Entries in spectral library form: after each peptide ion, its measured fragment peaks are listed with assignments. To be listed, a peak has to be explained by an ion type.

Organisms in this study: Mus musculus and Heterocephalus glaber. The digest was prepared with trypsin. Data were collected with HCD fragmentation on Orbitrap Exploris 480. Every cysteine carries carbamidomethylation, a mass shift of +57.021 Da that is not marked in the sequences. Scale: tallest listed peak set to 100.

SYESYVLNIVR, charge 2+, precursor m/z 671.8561
136.08 17.0 (Y immonium), 175.12 12.8 (y1), 199.07 3.1 (internal ES-H2O), 217.08 3.2 (internal ES), 223.11 100.0 (a2)
228.13 2.5 (internal LN), 235.14 1.5 (internal YV-CO), 251.10 33.1 (b2), 257.16 2.1 (y2-NH3), 263.14 1.3 (internal YV)
265.12 2.1 (internal YE-CO), 274.19 5.2 (y2), 293.11 4.1 (internal YE), 327.20 2.0 (internal VLN), 350.17 2.7 (internal SYV)
362.14 6.9 (b3-H2O), 380.15 12.6 (b3), 387.28 4.5 (y3), 440.28 2.0 (internal VLNI), 449.17 6.5 (b4-H2O)
467.18 2.6 (b4), 479.22 1.3 (internal ESYV), 484.29 2.9 (y4-NH3), 501.32 17.3 (y4), 597.37 2.3 (y5-NH3)
612.23 2.4 (b5-H2O), 614.40 39.5 (y5), 713.47 40.6 (y6), 876.53 30.0 (y7), 945.56 1.3 (y8-H2O)
963.56 58.6 (y8), 1074.60 8.7 (y9-H2O), 1075.59 4.3 (y9-NH3), 1092.61 45.0 (y9)
Estimated confidence: 0.99